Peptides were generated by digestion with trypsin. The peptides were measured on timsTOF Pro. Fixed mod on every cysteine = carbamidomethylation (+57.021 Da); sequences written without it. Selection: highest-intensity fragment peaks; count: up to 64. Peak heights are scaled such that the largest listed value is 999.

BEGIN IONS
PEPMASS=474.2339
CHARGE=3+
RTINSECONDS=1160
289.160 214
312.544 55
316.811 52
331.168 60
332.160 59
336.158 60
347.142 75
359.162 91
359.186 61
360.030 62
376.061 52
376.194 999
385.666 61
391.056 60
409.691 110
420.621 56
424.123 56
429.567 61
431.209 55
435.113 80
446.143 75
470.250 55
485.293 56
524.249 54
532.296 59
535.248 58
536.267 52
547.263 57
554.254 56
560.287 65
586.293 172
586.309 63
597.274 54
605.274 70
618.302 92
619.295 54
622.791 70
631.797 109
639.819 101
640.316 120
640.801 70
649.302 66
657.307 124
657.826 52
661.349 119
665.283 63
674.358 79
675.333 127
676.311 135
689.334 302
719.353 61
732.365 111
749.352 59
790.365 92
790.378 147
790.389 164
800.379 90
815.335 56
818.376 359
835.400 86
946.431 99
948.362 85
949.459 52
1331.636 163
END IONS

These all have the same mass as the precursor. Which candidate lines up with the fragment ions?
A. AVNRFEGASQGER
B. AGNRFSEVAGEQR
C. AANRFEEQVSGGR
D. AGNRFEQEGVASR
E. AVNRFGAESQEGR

C (AANRFEEQVSGGR).

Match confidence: almost certain, 99%
Fragment annotation:
289.16,y3
376.19,y4
732.37,y7
431.21,y8(2+)
639.82,y11(2+)
675.33,y12(2+)
560.29,b5
689.33,b6
818.38,b7
409.69,b7(2+)
946.43,b8
359.16,y4-NH3
586.29,y6-NH3
1331.64,y12-H2O
800.38,b7-H2O
532.30,a5
790.38,a7
547.26,int(NRFE)
640.32,y11(2+) M+1